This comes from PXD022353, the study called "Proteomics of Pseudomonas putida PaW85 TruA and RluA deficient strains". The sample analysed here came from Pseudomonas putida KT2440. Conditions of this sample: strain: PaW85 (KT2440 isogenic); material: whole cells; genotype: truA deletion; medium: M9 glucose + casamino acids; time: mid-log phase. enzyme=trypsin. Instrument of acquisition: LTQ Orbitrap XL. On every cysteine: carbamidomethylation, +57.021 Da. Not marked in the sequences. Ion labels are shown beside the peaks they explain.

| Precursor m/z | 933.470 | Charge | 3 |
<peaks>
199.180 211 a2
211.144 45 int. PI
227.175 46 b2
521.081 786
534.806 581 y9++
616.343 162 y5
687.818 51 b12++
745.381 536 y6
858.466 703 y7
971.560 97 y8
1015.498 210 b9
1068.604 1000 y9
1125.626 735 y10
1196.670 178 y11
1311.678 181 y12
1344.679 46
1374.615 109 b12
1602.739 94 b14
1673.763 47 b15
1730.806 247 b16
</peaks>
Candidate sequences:
1) LIGATCHYVTEELDAGPIIEQDVVR	strong
PTMs: only the fixed ones
Molecular formula: C122H196N32O41S
Intensity explained: 86%
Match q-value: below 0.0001
Source protein: Formyltetrahydrofolate deformylase (purU-II, Q88N49)
Protein positions: 214-238
Protein's organism: Pseudomonas putida
Neutral mass: 2797.388 Da